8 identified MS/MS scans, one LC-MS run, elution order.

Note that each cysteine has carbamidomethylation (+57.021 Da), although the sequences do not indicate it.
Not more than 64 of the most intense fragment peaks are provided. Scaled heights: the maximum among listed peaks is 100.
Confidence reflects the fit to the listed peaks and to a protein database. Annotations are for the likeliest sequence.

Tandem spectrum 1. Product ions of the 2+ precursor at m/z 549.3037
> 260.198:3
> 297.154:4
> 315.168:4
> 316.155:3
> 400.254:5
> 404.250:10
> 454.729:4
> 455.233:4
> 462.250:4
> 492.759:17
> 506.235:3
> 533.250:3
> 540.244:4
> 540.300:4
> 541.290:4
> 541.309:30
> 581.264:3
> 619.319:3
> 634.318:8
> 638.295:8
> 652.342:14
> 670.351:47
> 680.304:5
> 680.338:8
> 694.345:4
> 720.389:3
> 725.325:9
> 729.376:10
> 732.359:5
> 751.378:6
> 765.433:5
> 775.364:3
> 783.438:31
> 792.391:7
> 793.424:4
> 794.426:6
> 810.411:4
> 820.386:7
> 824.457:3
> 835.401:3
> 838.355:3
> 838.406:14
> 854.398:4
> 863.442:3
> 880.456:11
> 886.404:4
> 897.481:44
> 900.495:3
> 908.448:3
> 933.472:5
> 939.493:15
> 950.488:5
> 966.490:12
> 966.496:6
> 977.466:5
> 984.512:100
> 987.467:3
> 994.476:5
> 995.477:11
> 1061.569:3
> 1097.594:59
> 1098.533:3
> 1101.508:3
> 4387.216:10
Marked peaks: y2+ +LK at 260.198; y4+ +GS at 404.250; y5+ +H at 541.309; y6+ +E at 670.351; y7+ +I at 783.438; y8+ +N at 897.481; y9+ +S at 984.512; y9++ at 492.759; b3+ +ISN at 315.168; b6+ +IEH at 694.345; b7+ +G at 751.378; b8+ +S at 838.406; y6-H2O+ at 652.342; y7-H2O+ at 765.433; y8-NH3+ at 880.456; y9-H2O+ at 966.496; b3-H2O+ at 297.154; b8-H2O+ at 820.386; b9-H2O+ at 933.472; a8+ at 810.411; precursor-H2O++ at 540.300; precursor+ at 1097.594
Rank 1: ISNIEHGSLK
Confidence: 0.99
Order not fixed by the main ion series: L9-K10

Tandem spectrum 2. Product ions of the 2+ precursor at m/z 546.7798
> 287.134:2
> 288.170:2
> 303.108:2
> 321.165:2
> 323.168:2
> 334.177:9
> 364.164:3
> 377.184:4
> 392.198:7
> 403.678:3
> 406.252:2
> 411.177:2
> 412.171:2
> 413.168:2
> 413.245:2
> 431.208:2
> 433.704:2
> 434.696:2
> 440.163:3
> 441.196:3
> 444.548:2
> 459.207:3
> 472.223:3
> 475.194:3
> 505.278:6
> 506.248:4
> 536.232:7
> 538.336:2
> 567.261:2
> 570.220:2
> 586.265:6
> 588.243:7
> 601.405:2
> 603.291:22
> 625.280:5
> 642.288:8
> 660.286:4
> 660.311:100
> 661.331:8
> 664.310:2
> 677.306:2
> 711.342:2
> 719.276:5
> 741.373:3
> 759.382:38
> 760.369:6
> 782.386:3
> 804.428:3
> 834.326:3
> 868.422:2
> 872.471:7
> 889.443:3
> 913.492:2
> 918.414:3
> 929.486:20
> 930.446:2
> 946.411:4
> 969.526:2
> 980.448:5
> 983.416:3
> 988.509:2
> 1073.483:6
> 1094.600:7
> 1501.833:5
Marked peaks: y4+ at 392.198; y5+ +N at 506.248; y6+ +P at 603.291; y7+ +G at 660.311; y8+ +V at 759.382; y9+ +L at 872.471; y10+ +G at 929.486; b3+ +YGL at 334.177; y6-NH3+ at 586.265
Rank 1: YGLVGPNGMGK
Confidence: 0.99
Order not fixed by the main ion series: G8-K11

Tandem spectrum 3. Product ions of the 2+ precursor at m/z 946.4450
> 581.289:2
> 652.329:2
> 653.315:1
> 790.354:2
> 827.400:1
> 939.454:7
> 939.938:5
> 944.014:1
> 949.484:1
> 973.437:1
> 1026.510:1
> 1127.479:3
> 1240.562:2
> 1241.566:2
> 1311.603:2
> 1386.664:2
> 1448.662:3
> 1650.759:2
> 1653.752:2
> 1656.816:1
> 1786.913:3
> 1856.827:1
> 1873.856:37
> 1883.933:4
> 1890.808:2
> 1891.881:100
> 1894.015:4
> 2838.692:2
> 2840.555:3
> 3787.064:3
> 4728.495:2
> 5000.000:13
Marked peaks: y9+ at 1127.479; y10+ +L at 1240.562; y11+ +A at 1311.603; y12+ +H at 1448.662; y13++ +M at 790.354; y14+ +A at 1650.759; b5+ at 581.289; b6+ +A at 652.329; b12+ at 1386.664; precursor+ at 1891.881; y10+ iso1 at 1241.566
Rank 1: QLAMHALNYTENEAMR
Confidence: 0.90
Order not fixed by the main ion series: Q1-L2, N8-N12, E13-R16

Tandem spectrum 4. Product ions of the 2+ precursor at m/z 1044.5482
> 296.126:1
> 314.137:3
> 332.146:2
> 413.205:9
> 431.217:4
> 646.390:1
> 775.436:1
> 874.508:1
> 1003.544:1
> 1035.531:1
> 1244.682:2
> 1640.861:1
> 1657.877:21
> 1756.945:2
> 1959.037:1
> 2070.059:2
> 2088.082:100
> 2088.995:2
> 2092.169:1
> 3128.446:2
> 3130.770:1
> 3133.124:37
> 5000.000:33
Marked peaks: y5+ at 646.390; y6+ +E at 775.436; y7+ +V at 874.508; y8+ +E at 1003.544; y10+ +QI at 1244.682; y14+ at 1657.877; y15+ +V at 1756.945; y17+ +TT at 1959.037; b3+ +[Acetyl]-STT at 332.146; b4+ +V at 431.217; y14-NH3+ at 1640.861; b3-H2O+ at 314.137; b4-H2O+ at 413.205; precursor-H2O++ at 1035.531; precursor+ at 2088.082
Rank 1: [Acetyl]-STTVPSTQQIEVEETIKR
Confidence: 0.90
Order not fixed by the main ion series: P5-Q8, Q9-I10, E14-R18

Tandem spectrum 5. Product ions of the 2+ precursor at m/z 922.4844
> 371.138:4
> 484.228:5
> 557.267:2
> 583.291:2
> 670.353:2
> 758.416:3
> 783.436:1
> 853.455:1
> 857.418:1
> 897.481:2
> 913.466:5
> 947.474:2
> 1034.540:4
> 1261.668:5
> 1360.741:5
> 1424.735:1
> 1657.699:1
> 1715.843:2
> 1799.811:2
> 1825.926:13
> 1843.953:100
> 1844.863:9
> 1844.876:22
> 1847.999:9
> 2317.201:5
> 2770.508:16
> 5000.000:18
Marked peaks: y5+ at 557.267; y6+ +L at 670.353; y7+ +I at 783.436; y8+ +N at 897.481; y9+ +H at 1034.540; y11+ +NI at 1261.668; y12+ +V at 1360.741; b4+ at 371.138; b5+ +L at 484.228; b6+ +V at 583.291; b9+ +NIH at 947.474; b13+ at 1424.735; precursor-H2O++ at 913.466; precursor+ at 1843.953
Rank 1: [Gln->pyro-Glu]-QGMALVNIHNILHEGSK
Confidence: 0.99
Order not fixed by the main ion series: Q1-A4, N7-I8, E14-K17

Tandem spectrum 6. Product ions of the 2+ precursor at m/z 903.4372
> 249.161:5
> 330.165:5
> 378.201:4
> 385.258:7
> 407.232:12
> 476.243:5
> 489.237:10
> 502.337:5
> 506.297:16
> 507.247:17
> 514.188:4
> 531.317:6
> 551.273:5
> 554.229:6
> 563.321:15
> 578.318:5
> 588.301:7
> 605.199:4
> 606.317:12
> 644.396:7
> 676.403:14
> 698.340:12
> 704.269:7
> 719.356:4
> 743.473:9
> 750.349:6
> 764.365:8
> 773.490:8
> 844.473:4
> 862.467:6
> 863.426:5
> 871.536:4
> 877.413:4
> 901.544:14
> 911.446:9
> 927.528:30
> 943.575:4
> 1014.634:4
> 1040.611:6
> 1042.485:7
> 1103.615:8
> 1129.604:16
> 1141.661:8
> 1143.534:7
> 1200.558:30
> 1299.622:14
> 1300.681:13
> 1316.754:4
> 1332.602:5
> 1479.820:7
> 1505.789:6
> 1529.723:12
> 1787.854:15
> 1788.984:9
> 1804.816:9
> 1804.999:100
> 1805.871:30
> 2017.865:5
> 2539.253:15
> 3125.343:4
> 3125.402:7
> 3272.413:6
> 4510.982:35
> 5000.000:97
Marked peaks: y4+ at 551.273; y5+ +F at 698.340; y7+ +NV at 911.446; y8+ +M at 1042.485; y9+ +T at 1143.534; y10+ +G at 1200.558; y11+ +V at 1299.622; y13+ +TE at 1529.723; b3+ +YIT at 378.201; b4+ +E at 507.247; b5+ +V at 606.317; b4-H2O+ at 489.237; b5-H2O+ at 588.301; b8-H2O+ at 877.413; a2+ at 249.161; a5+ at 578.318; precursor+ at 1805.871
Rank 1: YITEVGTMNVFMCIK
Confidence: 0.99
Order not fixed by the main ion series: Y1-I2, N9-V10, M12-K15
Looks chimeric with: EVVYSNTIQSLATIIR/2 at m/z 904.01, with y4+ at 502.337; y7+ at 773.490; y8+ at 901.544; y9+ at 1014.634; y12+ at 1316.754; y13+ at 1479.820

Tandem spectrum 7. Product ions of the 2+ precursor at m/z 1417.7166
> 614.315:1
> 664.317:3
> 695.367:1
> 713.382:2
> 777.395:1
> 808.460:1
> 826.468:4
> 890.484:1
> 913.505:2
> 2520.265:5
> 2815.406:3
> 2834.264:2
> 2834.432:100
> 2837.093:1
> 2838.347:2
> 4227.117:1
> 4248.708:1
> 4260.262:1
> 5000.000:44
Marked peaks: y6+ at 664.317; y7+ +L at 777.395; y8+ +L at 890.484; y23+ at 2520.265; b6+ at 614.315; b7+ +V at 713.382; b8+ +I at 826.468; b9+ +S at 913.505; b7-H2O+ at 695.367; b8-H2O+ at 808.460; precursor+ at 2834.432
Rank 1: SQVPTTVISPQSNDYVLDLLGTTEEK
Confidence: 0.90
Order not fixed by the main ion series: S1-V3, P4-T6, P10-D18, G21-K26

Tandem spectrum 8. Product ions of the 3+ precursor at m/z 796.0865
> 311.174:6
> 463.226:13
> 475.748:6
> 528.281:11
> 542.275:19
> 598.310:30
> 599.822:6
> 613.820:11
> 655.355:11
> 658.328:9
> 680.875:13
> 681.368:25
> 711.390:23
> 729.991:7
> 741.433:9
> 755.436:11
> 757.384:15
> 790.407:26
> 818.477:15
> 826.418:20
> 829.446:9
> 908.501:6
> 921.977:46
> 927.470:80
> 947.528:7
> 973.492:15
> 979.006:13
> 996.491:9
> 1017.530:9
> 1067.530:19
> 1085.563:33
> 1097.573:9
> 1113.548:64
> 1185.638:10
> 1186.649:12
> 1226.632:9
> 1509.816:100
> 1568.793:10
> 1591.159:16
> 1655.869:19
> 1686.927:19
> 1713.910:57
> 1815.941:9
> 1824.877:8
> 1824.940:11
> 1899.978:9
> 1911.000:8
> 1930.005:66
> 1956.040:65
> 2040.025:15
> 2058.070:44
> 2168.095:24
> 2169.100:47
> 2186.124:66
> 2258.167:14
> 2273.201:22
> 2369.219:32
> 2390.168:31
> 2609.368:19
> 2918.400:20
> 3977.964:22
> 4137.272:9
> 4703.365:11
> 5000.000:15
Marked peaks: y7+ at 818.477; y8+ +E at 947.528; y11++ +HYI at 680.875; y14+ +NLV at 1686.927; y15+ +E at 1815.941; y15++ at 908.501; y16+ +N at 1930.005; y17+ +Q at 2058.070; y18+ +Q at 2186.124; y19+ +S at 2273.201; b8+ at 927.470; b13+ at 1568.793; b18+ at 2169.100; y17-H2O+ at 2040.025; y18-H2O+ at 2168.095; b3-H2O+ at 311.174; b15-NH3+ at 1824.877; precursor-NH3+++ at 790.407
Rank 1: LSQQNENLVHYIESWLTLAK
Confidence: 0.99
Order not fixed by the main ion series: N7-L8, H10-I12, S14-L18, A19-K20

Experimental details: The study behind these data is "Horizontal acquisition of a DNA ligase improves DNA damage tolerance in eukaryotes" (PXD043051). Organism(s): Adineta vaga. Sample conditions: material: whole animal soluble protein extract. Enzymatic digestion was performed using trypsin. Data were collected on timsTOF Pro.